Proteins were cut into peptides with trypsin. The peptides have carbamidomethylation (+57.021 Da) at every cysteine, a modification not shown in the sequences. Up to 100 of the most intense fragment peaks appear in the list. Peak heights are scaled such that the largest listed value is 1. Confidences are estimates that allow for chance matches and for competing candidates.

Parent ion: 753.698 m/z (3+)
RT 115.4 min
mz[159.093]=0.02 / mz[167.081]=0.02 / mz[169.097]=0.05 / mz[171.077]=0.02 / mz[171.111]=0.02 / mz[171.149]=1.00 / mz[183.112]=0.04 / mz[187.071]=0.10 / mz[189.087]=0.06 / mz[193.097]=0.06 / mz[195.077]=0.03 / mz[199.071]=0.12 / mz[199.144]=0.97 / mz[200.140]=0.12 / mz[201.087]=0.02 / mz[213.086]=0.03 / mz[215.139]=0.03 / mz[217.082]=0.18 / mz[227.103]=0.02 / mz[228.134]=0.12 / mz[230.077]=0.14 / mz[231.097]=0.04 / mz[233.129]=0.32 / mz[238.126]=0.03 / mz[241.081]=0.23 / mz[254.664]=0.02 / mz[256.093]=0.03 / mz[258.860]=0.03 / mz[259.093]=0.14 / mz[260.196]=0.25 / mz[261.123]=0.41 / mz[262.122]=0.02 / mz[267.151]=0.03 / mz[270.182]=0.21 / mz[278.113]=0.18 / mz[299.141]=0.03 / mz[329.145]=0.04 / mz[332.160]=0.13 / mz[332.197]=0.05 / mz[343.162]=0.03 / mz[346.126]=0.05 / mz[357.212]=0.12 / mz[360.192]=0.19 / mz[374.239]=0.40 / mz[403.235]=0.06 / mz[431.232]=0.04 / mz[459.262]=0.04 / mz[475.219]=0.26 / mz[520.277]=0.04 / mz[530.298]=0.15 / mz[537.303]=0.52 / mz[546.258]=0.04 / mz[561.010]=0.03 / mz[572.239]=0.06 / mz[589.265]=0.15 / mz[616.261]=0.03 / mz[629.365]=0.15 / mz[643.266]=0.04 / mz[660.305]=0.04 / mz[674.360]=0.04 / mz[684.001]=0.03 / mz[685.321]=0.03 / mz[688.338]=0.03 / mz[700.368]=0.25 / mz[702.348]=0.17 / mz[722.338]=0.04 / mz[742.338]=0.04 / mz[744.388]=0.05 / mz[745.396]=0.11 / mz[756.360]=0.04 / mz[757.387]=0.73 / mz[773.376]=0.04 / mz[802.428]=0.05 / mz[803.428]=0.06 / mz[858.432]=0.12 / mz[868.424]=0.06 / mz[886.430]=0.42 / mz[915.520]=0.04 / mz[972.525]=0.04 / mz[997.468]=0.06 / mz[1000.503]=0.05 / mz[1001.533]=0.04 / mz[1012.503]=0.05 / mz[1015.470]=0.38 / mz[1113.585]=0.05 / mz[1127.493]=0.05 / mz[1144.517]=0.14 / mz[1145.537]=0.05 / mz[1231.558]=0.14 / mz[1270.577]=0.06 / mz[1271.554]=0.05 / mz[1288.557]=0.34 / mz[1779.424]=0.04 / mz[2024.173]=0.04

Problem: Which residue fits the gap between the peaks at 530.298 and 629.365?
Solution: With a residue mass of 99.068, valine (V) matches the gap of 99.067.

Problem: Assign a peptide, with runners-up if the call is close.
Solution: VVAPYVDNLGSEEEGYYNLK
Assignment confidence: 99%

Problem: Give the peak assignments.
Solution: 260.196 y2+; 374.239 y3+; 537.303 y4+; 700.368 y5+; 757.387 y6+; 886.430 y7+; 1015.470 y8+; 1144.517 y9+; 1231.558 y10+; 1288.557 y11+; 199.144 b2+; 270.182 b3+; 530.298 b5+; 629.365 b6+; 744.388 b7+; 858.432 b8+; 357.212 y3-NH3+; 520.277 y4-NH3+; 868.424 y7-H2O+; 997.468 y8-H2O+; 1127.493 y9-NH3+; 1271.554 y11-NH3+; 171.149 a2+; 169.097 int(AP); 171.111 int(VA); 187.071 int(EG); 189.087 int(SE-CO); 199.071 int(SE-H2O); 200.140 int(NL-CO); 217.082 int(SE); 228.134 int(NL); 230.077 int(DN); 231.097 int(EE-CO); 233.129 int(PY-CO); 241.081 int(EE-H2O); 259.093 int(EE); 261.123 int(PY); 278.113 int(YN); 329.145 int(VDN); 332.160 int(APY); 343.162 int(DNL); 346.126 int(SEE); 360.192 int(PYV); 431.232 int(VAPY); 475.219 int(PYVD); 589.265 int(PYVDN); 702.348 int(PYVDNL)